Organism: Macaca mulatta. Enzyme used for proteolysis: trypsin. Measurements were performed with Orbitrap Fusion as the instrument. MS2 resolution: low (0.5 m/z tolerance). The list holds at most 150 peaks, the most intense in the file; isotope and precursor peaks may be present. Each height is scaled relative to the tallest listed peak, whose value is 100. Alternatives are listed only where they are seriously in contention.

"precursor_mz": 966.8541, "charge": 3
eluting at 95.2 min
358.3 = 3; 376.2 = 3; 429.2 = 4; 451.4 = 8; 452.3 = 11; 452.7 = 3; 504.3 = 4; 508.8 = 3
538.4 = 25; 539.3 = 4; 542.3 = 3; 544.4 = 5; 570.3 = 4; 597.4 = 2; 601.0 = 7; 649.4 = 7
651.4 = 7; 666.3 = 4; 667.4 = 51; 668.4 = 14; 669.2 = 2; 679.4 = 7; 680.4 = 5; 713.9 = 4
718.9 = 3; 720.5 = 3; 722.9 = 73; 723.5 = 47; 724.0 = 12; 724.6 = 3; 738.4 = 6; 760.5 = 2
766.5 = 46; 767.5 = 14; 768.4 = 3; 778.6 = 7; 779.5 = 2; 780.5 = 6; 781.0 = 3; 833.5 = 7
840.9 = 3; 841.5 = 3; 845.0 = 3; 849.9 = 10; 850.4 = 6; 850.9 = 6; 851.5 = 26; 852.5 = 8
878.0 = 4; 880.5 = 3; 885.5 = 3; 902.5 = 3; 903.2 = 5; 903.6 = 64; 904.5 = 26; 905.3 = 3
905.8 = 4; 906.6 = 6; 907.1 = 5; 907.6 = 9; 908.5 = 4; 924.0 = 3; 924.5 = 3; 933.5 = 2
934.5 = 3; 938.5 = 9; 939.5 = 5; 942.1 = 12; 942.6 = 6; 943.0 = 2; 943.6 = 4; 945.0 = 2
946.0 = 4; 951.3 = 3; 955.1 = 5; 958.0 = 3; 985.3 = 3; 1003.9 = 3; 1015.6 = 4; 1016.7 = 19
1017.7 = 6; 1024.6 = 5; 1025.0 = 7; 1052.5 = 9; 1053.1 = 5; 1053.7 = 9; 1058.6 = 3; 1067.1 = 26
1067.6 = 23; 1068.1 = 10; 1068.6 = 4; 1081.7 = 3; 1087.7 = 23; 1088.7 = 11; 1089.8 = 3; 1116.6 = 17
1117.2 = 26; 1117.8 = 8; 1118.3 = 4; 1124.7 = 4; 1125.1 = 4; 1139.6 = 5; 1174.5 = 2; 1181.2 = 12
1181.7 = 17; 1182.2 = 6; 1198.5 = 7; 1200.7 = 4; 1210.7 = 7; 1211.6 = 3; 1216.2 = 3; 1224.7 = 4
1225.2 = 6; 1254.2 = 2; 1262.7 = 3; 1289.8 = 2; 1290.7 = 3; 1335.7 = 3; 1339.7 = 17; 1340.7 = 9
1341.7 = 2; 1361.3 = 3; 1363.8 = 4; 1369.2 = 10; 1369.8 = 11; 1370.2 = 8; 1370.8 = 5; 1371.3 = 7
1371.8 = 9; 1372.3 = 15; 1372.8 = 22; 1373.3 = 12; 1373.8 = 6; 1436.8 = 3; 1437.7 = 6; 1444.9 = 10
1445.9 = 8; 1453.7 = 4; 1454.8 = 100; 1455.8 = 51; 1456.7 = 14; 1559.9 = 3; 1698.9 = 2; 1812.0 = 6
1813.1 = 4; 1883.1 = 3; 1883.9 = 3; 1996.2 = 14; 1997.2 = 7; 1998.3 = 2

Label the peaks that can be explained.
y1 (451.4); y2 (538.4); y3 (667.4); y4 (766.5); y5 (903.6); y5(2+) (452.3); y6 (1016.7); y7 (1087.7); y8 (1200.7); y10 (1444.9); y10(2+) (722.9); y11 (1559.9); y11(2+) (780.5); y12(2+) (845.0); y14(2+) (924.0); y18(2+) (1124.7); b1 (376.2); b2 (504.3); b3 (651.4); b4 (738.4); b5 (851.5); b6 (938.5); b7 (1052.5); b8 (1139.6); b9 (1210.7); b10 (1339.7); b11 (1454.8); b13 (1698.9); b13(2+) (849.9); b14 (1812.0); b15 (1883.1); b15(2+) (942.1); b16 (1996.2); b17(2+) (1067.1); b18(2+) (1116.6); b19(2+) (1181.2); b20(2+) (1224.7); b5-H2O (833.5); b11-H2O (1436.8); y2 iso1 (539.3); y3 iso1 (668.4); y4 iso1 (767.5); b5 iso1 (852.5); y5 iso1 (904.5); b6 iso1 (939.5); y6 iso1 (1017.7); y7 iso1 (1088.7); b9 iso1 (1211.6); b10 iso1 (1340.7); y10 iso1 (1445.9); b11 iso1 (1455.8); b14 iso1 (1813.1); b15 iso1 (1883.9); b16 iso1 (1997.2)

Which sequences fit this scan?
  (+304.21)-AQFSISNSAEDPFIAIHVESK(+304.21) (0.99)

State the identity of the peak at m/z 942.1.
The peak at m/z 942.1 is the ion b15(2+), which here means the first 15 residues (AQFSISNSAEDPFIA), charge 2+.